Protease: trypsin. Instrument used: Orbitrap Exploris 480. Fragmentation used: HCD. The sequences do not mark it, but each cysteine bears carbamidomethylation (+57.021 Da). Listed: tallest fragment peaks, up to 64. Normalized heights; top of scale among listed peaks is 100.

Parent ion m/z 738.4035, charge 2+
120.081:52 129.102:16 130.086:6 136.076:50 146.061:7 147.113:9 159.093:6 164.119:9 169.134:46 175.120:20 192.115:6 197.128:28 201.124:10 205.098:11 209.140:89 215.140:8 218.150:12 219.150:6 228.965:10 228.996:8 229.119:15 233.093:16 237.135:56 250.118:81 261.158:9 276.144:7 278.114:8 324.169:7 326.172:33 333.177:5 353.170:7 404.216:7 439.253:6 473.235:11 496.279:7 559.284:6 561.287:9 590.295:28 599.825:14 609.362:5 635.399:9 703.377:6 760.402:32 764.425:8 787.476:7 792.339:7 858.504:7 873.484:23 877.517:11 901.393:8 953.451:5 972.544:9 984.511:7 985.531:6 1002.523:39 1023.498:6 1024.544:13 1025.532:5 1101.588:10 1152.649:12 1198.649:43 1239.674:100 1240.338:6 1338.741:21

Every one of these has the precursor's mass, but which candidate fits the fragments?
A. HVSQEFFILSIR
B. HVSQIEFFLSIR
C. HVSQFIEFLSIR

C: HVSQFIEFLSIR. Looking at matched b and y ions, we get 7 for A, 8 for B and 11 for C.

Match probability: 99%
Ions assigned:
* 120.08 = immonium F
* 175.12 = y1
* 209.14 = a2
* 237.14 = b2
* 324.17 = b3
* 439.25 = y7++
* 635.40 = y5
* 764.43 = y6
* 877.52 = y7
* 1101.59 = b9
* 1152.65 = y9
* 1239.67 = y10
* 1338.74 = y11